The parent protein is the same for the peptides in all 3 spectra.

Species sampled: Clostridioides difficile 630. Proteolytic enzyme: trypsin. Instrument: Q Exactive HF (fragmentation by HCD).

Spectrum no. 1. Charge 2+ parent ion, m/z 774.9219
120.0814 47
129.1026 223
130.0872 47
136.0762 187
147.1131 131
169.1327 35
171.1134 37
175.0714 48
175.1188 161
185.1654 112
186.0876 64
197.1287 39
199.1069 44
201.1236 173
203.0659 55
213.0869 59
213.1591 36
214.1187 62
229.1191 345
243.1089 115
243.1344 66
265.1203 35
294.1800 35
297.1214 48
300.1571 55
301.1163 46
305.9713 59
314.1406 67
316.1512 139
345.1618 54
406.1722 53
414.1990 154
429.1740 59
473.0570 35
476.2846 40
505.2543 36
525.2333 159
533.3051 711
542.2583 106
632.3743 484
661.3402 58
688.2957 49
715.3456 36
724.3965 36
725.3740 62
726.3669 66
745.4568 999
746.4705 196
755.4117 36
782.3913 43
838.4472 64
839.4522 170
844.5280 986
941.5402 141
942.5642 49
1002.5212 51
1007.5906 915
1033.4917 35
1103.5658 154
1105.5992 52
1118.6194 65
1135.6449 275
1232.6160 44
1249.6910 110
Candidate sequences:
#1 LDANQYVLVGSTIR, probability 99%
Peak annotations: y1 = 175.1188, y4 = 476.2846, y5 = 533.3051, y6 = 632.3743, y7 = 745.4568, y8 = 844.5280, y9 = 1007.5906, y10 = 1135.6449, y11 = 1249.6910, b2 = 229.1191, b3 = 300.1571, b4 = 414.1990, b5 = 542.2583, y10-NH3 = 1118.6194, b5-NH3 = 525.2333, b6-NH3 = 688.2957, a2 = 201.1236, int. VL-CO = 185.1654, int. AN = 186.0876, int. VL = 213.1591, int. NQ = 243.1089, int. DAN = 301.1163, int. NQY = 406.1722, int. DANQ = 429.1740, imm(Y) = 136.0762

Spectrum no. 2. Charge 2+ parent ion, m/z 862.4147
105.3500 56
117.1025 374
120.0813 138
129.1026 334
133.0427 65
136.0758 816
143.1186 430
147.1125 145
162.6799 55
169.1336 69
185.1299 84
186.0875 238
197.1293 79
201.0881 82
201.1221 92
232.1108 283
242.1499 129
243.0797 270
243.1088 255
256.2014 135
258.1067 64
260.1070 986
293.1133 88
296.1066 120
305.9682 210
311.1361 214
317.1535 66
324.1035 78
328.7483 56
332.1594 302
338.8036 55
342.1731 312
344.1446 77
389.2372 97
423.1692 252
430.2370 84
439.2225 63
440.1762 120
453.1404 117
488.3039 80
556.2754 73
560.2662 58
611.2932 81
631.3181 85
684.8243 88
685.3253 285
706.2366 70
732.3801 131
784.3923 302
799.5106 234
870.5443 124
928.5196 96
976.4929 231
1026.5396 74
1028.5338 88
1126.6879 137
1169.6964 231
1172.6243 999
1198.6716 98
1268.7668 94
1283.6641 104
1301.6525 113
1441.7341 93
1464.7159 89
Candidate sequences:
#1 VC[+57.0215]YEPVMIDEVIEK, probability 99%
Peak annotations: y1 = 147.1125, y3 = 389.2372, y4 = 488.3039, y6 = 732.3801, y8 = 976.4929, y10 = 1172.6243, y11 = 1301.6525, y12 = 1464.7159, b2 = 260.1070, b3 = 423.1692, y1-H2O = 129.1026, y11-H2O = 1283.6641, a2 = 232.1108, int. DEV = 344.1446, int. C[+57.0215]YE = 453.1404, int. PVMID = 556.2754, imm(C(cam)) = 133.0427, imm(Y) = 136.0758

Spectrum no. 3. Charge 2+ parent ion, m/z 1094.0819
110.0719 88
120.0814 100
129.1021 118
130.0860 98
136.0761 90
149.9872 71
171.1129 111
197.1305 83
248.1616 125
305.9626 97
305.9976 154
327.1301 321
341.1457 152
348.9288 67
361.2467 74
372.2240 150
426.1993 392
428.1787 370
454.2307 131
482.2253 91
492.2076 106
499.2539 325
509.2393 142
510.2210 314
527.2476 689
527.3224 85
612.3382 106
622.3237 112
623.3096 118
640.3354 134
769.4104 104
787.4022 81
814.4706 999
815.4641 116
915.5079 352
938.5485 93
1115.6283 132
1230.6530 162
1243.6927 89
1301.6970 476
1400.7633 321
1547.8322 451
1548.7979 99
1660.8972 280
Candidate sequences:
#1 TPDNVLFVADSLTPENIITK, probability 99%
Peak annotations: y2 = 248.1616, y3 = 361.2467, y7 = 814.4706, y8 = 915.5079, y10 = 1115.6283, y11 = 1230.6530, y12 = 1301.6970, y13 = 1400.7633, y14 = 1547.8322, y15 = 1660.8972, b4 = 428.1787, b5 = 527.2476, b6 = 640.3354, b7 = 787.4022, y1-H2O = 129.1021, y1-NH3 = 130.0860, b5-H2O = 509.2393, b5-NH3 = 510.2210, b6-H2O = 622.3237, b6-NH3 = 623.3096, a2 = 171.1129, a5 = 499.2539, a6 = 612.3382, int. PDN = 327.1301, int. PEN = 341.1457, int. PDNV = 426.1993, int. PENI = 454.2307, imm(F) = 120.0814

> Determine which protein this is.
Hydrolase, metallo-beta-lactamase superfamily (CD630_18020, Q187B1).

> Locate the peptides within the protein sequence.
TPDNVLFVADSLTPENIITK (157-176), VCYEPVMIDEVIEK (235-248), LDANQYVLVGSTIR (257-270).

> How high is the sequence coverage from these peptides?
Residue count: 48 covered of 296 total (16%).